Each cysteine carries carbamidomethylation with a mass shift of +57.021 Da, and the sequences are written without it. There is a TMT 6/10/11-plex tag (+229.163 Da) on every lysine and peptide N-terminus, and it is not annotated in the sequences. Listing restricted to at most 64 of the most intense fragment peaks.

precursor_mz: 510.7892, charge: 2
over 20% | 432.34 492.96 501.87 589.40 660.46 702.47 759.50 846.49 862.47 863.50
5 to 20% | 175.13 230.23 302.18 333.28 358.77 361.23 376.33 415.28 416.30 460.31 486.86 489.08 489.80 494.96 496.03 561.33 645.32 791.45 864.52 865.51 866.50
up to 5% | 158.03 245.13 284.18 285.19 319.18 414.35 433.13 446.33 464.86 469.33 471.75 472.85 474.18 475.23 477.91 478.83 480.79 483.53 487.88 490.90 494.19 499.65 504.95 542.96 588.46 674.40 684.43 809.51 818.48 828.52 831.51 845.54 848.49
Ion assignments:
m/z 175.13: y(1)
m/z 319.18: y(3)
m/z 432.34: y(4)
m/z 561.33: y(5)
m/z 660.46: y(6)
m/z 361.23: b(1)
m/z 460.31: b(2)
m/z 589.40: b(3)
m/z 702.47: b(4)
m/z 759.50: b(5)
m/z 846.49: b(6)
m/z 245.13: y(2)-NH3
m/z 302.18: y(3)-NH3
m/z 414.35: y(4)-H2O
m/z 415.28: y(4)-NH3
m/z 684.43: b(4)-H2O
m/z 828.52: b(6)-H2O
m/z 333.28: a(1)
m/z 818.48: a(6)
m/z 501.87: prec-H2O²⁺
Candidate: MVEIGSR
Conf.: 99%
Alternatives: none close
Chemical formula: C40[13C]4H78N11[15N]O13S
Monoisotopic mass: 1019.5637 Da
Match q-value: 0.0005
Protein match: Nucleolar transcription factor 1 (UBTF, P17480)
Species: Homo sapiens

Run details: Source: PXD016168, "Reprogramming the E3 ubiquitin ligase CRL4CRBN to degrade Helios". Organism(s): Homo sapiens. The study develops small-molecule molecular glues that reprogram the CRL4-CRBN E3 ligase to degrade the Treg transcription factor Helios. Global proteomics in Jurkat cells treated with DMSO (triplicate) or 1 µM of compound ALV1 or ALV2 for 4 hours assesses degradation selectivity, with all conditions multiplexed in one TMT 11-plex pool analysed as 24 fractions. Sample details: run type: fraction series; strain: Jurkat; material: cells; health: T-cell acute lymphoblastic leukemia cell line; time: 4 hours; tmt channels: vehicle (DMSO) x3, ALV1 1 µM, ALV2 1 µM; fraction: 22. Protein digestion was performed with trypsin. MS2 spectra: CID, acquired on Orbitrap Fusion Lumos. Expect fragment mass errors of up to 0.5 m/z.